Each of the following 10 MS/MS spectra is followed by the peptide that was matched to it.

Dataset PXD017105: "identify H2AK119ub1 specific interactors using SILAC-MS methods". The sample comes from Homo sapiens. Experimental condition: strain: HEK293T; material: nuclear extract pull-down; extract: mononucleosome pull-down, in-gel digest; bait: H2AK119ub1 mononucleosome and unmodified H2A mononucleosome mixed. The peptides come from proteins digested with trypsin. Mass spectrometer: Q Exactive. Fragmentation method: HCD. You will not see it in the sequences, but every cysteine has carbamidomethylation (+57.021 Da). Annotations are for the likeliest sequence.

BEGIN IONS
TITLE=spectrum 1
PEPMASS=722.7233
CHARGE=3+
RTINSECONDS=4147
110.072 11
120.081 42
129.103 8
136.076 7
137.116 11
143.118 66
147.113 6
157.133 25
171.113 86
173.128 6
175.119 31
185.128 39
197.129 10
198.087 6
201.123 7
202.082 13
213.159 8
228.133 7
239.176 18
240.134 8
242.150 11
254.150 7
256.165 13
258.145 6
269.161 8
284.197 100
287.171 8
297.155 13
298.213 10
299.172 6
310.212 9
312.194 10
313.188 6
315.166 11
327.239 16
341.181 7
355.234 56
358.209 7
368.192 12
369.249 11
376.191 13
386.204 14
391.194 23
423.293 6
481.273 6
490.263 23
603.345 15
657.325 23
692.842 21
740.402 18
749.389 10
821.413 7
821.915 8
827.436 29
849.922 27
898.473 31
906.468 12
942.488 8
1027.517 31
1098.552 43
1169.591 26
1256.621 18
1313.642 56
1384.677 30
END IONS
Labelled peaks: 175.119 [y1 +R] | 391.194 [y3 +TD] | 490.263 [y4 +V] | 603.345 [y5 +L] | 740.402 [y6 +H] | 827.436 [y7 +S] | 898.473 [y8 +A] | 1027.517 [y9 +E] | 1098.552 [y10 +A] | 1169.591 [y11 +A] | 1256.621 [y12 +S] | 1313.642 [y13 +G] | 657.325 [y13 2+] | 1384.677 [y14 +A] | 692.842 [y14 2+] | 749.389 [y15 2+ +L] | 821.413 [y17 2+ +GS] | 849.922 [y18 2+ +G] | 906.468 [y19 2+ +L] | 171.113 [b2 +AV] | 284.197 [b3 +L] | 355.234 [b4 +A] | 143.118 [a2] | 327.239 [a4] | 157.133 [internal LA-CO] | 173.128 [internal SL-CO] | 185.128 [internal LA] | 201.123 [internal SL] | 202.082 [internal GGS] | 213.159 [internal VL] | 228.133 [internal LGG] | 240.134 [internal GSL-H2O] | 242.150 [internal ALG] | 258.145 [internal GSL] | 298.213 [internal LAL] | 299.172 [internal ALGG] | 315.166 [internal LGGS] | 110.072 [imm(H)] | 821.915 [y17 2+ M+1]
Ranked matches:
1. AVLALGGSLAGSAAEASHLVTDR, probability 99%

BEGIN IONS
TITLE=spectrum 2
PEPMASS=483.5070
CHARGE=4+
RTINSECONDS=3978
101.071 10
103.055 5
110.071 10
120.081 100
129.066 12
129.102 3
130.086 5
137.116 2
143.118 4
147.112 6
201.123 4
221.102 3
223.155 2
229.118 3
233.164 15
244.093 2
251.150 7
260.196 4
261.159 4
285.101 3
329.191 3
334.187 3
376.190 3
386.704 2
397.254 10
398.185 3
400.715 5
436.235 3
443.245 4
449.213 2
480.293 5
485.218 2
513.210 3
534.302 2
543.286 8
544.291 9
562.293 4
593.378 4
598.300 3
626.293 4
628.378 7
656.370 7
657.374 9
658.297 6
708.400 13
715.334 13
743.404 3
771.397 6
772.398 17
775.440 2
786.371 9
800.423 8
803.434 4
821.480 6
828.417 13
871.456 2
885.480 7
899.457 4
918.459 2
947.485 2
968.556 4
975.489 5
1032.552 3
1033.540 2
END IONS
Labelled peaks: 147.112 [y1 +K] | 260.196 [y2 +L] | 397.254 [y3 +H] | 544.291 [y4 +M[Oxidation]] | 657.374 [y5 +L] | 329.191 [y5 2+] | 772.398 [y6 +D] | 386.704 [y6 2+] | 885.480 [y7 +L] | 443.245 [y7 2+] | 1032.552 [y8 +F] | 129.066 [b2 +AG] | 244.093 [b3 +D] | 786.371 [b8] | 899.457 [b9 +I] | 129.102 [y1-H2O] | 130.086 [y1-NH3] | 480.293 [y4-CH4SO] | 593.378 [y5-CH4SO] | 708.400 [y6-CH4SO] | 821.480 [y7-CH4SO] | 968.556 [y8-CH4SO] | 101.071 [a2] | 871.456 [a9] | 201.123 [internal DL-CO] | 223.155 [internal HL-CO] | 229.118 [internal DL] | 233.164 [internal IF-CO] | 251.150 [internal HL] | 261.159 [internal IF] | 285.101 [internal M[Oxidation]H] | 398.185 [internal LM[Oxidation]H] | 513.210 [internal DLM[Oxidation]H] | 110.071 [imm(H)] | 120.081 [imm(F)]
Ranked matches:
1. AGDLRDTGIFLDLM[Oxidation]HLK, probability 99%

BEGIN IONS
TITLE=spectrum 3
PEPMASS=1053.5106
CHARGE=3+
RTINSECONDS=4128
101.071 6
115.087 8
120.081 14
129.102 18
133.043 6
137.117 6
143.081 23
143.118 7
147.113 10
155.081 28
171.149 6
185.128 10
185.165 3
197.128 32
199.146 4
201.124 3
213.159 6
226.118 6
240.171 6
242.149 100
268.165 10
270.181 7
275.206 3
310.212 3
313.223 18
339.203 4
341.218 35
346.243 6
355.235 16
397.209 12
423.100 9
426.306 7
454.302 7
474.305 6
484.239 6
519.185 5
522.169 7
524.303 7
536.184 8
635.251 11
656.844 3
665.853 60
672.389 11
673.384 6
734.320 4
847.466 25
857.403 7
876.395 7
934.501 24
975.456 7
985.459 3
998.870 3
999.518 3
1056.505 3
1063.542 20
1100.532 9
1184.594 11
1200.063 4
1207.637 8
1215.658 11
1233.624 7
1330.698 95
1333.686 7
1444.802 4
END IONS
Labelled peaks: 147.113 [y1 +K] | 275.206 [y2 +K] | 346.243 [y3 +A] | 474.305 [y4 +Q] | 847.466 [y7 +PFE] | 934.501 [y8 +S] | 1063.542 [y9 +E] | 1330.698 [y12 +PGI] | 665.853 [y12 2+] | 143.081 [b2 +AA] | 242.149 [b3 +V] | 341.218 [b4 +V] | 454.302 [b5 +L] | 876.395 [b8 +CM[Oxidation]D] | 975.456 [b9 +V] | 129.102 [y1-H2O] | 656.844 [y12-H2O 2+] | 115.087 [a2] | 313.223 [a4] | 426.306 [a5] | 155.081 [internal PG] | 171.149 [internal VV-CO] | 185.165 [internal VL-CO] | 199.146 [internal VV] | 201.124 [internal SI] | 213.159 [internal VL] | 268.165 [internal IPG] | 270.181 [internal AVV] | 397.209 [internal PGIE] | 423.100 [internal CM[Oxidation]D] | 484.239 [internal PGIES] | 522.169 [internal CM[Oxidation]DV] | 536.184 [internal LCM[Oxidation]D] | 101.071 [imm(Q)] | 120.081 [imm(F)] | 133.043 [imm(C(cam))]
Ranked matches:
1. AAVVLCM[Oxidation]DVGFTM[Oxidation]SNSIPGIESPFEQAKK, probability 99%

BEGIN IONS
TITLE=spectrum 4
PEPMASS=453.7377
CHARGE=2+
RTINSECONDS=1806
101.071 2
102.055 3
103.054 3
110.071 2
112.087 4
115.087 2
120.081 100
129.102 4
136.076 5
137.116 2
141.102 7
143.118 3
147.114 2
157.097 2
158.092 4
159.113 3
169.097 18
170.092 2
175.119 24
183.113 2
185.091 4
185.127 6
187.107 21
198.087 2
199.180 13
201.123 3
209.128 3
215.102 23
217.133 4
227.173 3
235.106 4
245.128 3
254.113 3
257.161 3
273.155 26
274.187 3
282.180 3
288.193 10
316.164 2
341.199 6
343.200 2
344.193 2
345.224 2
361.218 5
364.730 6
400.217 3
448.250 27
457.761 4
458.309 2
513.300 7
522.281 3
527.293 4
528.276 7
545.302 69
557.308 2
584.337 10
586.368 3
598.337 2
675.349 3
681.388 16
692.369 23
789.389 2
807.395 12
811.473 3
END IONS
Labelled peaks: 175.119 [y1 +R] | 274.187 [y2 +V] | 361.218 [y3 +S] | 448.250 [y4 +S] | 545.302 [y5 +P] | 273.155 [y5 2+] | 692.369 [y6 +F] | 807.395 [y7 +D] | 215.102 [b2 +VD] | 158.092 [y1-NH3] | 257.161 [y2-NH3] | 344.193 [y3-NH3] | 527.293 [y5-H2O] | 528.276 [y5-NH3] | 675.349 [y6-NH3] | 789.389 [y7-H2O] | 187.107 [a2] | 157.097 [internal PS-CO] | 185.091 [internal PS] | 217.133 [internal FP-CO] | 245.128 [internal FP] | 112.087 [imm(R-NH3)] | 120.081 [imm(F)]
Ranked matches:
1. VDFPSSVR, probability 99%

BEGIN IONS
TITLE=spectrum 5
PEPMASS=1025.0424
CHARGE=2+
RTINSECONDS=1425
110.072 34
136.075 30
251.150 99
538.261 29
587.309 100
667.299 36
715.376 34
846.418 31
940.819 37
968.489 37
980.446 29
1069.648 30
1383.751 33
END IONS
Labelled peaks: 587.309 [y5] | 715.376 [y6 +Q] | 1069.648 [y9 +ILK] | 968.489 [y17 2+] | 251.150 [b2 +IH] | 538.261 [b5 +GTE] | 667.299 [b6 +E] | 980.446 [b9 +GQQ] | 110.072 [imm(H)]
Ranked matches:
1. IHGTEEGQQILKQPVSER, probability 90%

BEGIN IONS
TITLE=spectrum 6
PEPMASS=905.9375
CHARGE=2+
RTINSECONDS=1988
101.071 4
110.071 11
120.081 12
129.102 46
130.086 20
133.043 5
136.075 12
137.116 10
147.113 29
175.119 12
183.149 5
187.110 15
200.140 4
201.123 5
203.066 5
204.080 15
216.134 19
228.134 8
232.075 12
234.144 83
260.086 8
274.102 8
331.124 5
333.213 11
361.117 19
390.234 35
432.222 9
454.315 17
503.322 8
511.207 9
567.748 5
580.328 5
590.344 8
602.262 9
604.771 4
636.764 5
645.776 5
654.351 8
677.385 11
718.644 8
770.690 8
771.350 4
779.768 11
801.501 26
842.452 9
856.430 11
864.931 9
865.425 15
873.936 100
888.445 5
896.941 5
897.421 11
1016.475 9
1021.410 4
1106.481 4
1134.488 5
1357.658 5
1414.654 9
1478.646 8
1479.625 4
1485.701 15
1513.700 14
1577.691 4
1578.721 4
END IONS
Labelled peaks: 147.113 [y1 +K] | 234.144 [y2 +S] | 333.213 [y3 +V] | 390.234 [y4 +G] | 503.322 [y5 +L] | 590.344 [y6 +S] | 677.385 [y7 +S] | 232.075 [b2 +CA] | 361.117 [b3 +E] | 1021.410 [b8] | 511.207 [b8 2+] | 1134.488 [b9 +I] | 567.748 [b9 2+] | 1478.646 [b13] | 129.102 [y1-H2O] | 130.086 [y1-NH3] | 216.134 [y2-H2O] | 602.262 [b10-H2O 2+] | 645.776 [b11-H2O 2+] | 1414.654 [b13-CH4SO] | 133.043 [a1] | 204.080 [a2] | 873.936 [precursor-CH4SO 2+] | 897.421 [precursor-NH3 2+] | 201.123 [internal IS]
Ranked matches:
1. CAEIDREM[Oxidation]ISSLGVSK, probability 99%

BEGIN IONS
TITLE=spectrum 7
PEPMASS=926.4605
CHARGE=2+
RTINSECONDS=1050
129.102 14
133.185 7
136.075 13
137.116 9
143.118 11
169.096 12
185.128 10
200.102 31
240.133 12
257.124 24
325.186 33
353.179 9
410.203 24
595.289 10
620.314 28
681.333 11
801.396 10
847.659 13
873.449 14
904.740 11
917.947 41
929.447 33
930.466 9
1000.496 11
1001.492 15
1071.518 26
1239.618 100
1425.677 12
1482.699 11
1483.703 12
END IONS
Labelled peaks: 801.396 [y7] | 929.447 [y9 +GA] | 1000.496 [y10 +A] | 1071.518 [y11 +A] | 1239.618 [y13 +PA] | 620.314 [y13 2+] | 1425.677 [y15 +GE] | 1482.699 [y16 +G] | 200.102 [b2 +QA] | 257.124 [b3 +G] | 129.102 [y1-H2O] | 353.179 [b4-NH3] | 410.203 [b5-NH3] | 595.289 [b7-H2O] | 917.947 [precursor-NH3 2+] | 169.096 [internal PA] | 240.133 [internal PAA] | 1483.703 [y16 M+1]
Ranked matches:
1. QAGIGGEPAAAGAGCSPRPK, probability 90%

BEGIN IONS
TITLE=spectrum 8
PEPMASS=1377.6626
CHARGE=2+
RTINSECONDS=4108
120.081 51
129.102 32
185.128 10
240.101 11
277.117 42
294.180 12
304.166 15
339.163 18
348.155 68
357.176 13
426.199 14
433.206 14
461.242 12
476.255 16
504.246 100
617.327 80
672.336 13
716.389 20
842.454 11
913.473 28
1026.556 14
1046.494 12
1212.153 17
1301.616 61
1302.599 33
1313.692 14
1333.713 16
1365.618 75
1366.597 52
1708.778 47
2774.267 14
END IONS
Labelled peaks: 1365.618 [y11] | 1708.778 [y14 +PFV] | 304.166 [b3 +GVF] | 433.206 [b4 +E] | 504.246 [b5 +A] | 617.327 [b6 +I] | 716.389 [b7 +V] | 1301.616 [y11-CH4SO] | 129.102 [a2] | 185.128 [internal AI] | 277.117 [internal FE] | 348.155 [internal FEA] | 461.242 [internal FEAI] | 120.081 [imm(F)]
Ranked matches:
1. GVFEAIVDQSPFVPEETM[Oxidation]EEQKTK, probability 90%

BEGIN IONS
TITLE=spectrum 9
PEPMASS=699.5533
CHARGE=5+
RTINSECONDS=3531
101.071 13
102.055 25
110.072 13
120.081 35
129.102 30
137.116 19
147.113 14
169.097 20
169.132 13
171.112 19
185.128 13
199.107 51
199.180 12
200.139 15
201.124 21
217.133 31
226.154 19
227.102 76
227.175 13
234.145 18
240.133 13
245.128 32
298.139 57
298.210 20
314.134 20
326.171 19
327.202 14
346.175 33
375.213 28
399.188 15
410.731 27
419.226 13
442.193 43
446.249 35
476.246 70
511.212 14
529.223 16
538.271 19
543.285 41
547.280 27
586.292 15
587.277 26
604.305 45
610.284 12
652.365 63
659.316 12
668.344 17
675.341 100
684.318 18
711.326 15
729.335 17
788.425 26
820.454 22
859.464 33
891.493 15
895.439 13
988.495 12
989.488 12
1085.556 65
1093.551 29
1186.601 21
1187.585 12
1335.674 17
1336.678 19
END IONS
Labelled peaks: 147.113 [y1 +K] | 234.145 [y2 +S] | 419.226 [y4 +GQ] | 476.246 [y5 +G] | 604.305 [y6 +Q] | 675.341 [y7 +A] | 788.425 [y8 +I] | 859.464 [y9 +A] | 988.495 [y10 +E] | 1085.556 [y11 +P] | 543.285 [y11 2+] | 1186.601 [y12 +T] | 199.107 [b2 +TP] | 327.202 [b3 +K] | 652.365 [b6 +PVE] | 375.213 [b7 2+ +P] | 820.454 [b8 +A] | 410.731 [b8 2+] | 891.493 [b9 +A] | 446.249 [b9 2+] | 1093.551 [b11 +SD] | 547.280 [b11 2+] | 1335.674 [b13 +LE] | 668.344 [b13 2+] | 129.102 [y1-H2O] | 586.292 [y6-H2O] | 587.277 [y6-NH3] | 538.271 [b11-H2O 2+] | 171.112 [a2] | 169.097 [internal PA] | 185.128 [internal AI] | 201.124 [internal VT] | 217.133 [internal PF-CO] | 226.154 [internal PK] | 227.102 [internal EP] | 240.133 [internal PAA] | 245.128 [internal PF] | 298.139 [internal EPA] | 314.134 [internal PTD] | 326.171 [internal PVE] | 346.175 [internal PFT] | 399.188 [internal TPEA] | 442.193 [internal PTDQ] | 529.223 [internal PTDQS] | 101.071 [imm(Q)] | 102.055 [imm(E)] | 120.081 [imm(F)] | 1336.678 [b13 M+1]
Ranked matches:
1. TPKPVEPAASDLEPFTPTDQSVTPEAIAQGGQSK, probability 99%

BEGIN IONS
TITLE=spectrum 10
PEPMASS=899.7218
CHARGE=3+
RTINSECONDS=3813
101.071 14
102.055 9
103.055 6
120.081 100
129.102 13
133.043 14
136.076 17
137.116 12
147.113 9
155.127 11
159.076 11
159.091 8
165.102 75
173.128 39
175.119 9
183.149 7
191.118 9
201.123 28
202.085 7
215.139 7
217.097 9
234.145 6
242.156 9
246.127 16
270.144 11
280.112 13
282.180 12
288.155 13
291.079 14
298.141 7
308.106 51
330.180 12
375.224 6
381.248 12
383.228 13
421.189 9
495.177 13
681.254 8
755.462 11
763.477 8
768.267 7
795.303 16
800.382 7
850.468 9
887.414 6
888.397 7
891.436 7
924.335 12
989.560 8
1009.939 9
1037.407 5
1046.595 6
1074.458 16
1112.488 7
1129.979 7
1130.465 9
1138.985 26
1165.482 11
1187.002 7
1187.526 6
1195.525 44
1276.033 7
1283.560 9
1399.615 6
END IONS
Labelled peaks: 175.119 [y1 +R] | 495.177 [y3 +CC] | 681.254 [y4 +W] | 795.303 [y5 +N] | 924.335 [y6 +E] | 1165.482 [y8 +QL] | 888.397 [y13 2+] | 1009.939 [y15 2+ +NE] | 1074.458 [y16 2+ +E] | 1138.985 [y17 2+ +E] | 1195.525 [y18 2+ +L] | 308.106 [b2 +FC] | 421.189 [b3 +L] | 887.414 [b14 2+] | 1129.979 [y17-H2O 2+] | 1130.465 [y17-NH3 2+] | 1187.002 [y18-NH3 2+] | 1399.615 [b11-H2O] | 280.112 [a2] | 101.071 [imm(Q)] | 102.055 [imm(E)] | 120.081 [imm(F)] | 133.043 [imm(C(cam))] | 159.091 [imm(W)]
Ranked matches:
1. FCLEENERPLEDQLENWCCR, probability 99%